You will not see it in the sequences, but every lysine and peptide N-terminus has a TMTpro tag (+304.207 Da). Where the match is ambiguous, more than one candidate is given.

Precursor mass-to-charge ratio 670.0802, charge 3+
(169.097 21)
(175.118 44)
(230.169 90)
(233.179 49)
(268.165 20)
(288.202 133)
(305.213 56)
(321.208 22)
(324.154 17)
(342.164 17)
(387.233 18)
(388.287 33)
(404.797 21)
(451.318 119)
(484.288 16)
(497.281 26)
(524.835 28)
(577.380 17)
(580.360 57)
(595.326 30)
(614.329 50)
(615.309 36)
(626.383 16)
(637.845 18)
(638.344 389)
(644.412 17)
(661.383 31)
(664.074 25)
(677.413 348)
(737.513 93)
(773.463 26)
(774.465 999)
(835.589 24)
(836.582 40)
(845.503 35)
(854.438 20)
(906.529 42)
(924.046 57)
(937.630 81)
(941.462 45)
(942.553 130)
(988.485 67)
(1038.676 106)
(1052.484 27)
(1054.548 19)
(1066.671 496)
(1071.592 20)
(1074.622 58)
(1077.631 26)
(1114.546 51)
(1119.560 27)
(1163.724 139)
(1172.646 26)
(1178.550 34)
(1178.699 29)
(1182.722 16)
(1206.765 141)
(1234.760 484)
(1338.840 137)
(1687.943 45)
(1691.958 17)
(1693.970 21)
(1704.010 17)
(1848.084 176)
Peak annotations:
y(1) +K	451.32
y(2) +E	580.36
y(3) +P	677.41
y(4) +P	774.47
y(5) +A	845.50
y(6) +P	942.55
y(7) +E	1071.59
y(8) +T	1172.65
b(1) +K	737.51
b(2) +V	836.58
b(3) +T	937.63
b(4) +E	1066.67
b(5) +P	1163.72
b(6) +A	1234.76
b(4)-H2O++	524.84
a(4)	1038.68
a(6)	1206.77
parent-H2O+++	664.07
int PA	169.10
int PPE	324.15
whole tag	305.21
Best hit: KVTEPAPPEK - 99%
Molecular formula: C73[13C]21H157N15[15N]6O25; Error: +0.1 ppm; Matched intensity: 63%; Cleavages seen: 9 of 9; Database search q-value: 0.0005; Protein: Myosin-binding protein C, cardiac-type (Mybpc3, O70468); Location: 93-102; Taxon: Mus musculus; Precursor neutral mass: 2007.219 Da; Cleavage: one end was not made by the enzyme; Residues the ladder does not order: none

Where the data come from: The sample was sourced from Mus musculus. Sample conditions: strain: C57BL/6J; genotype: wild type; mixed in run: ages 6, 15, 24 and 30 months. Digestion: trypsin. The instrument used was Orbitrap Fusion Lumos.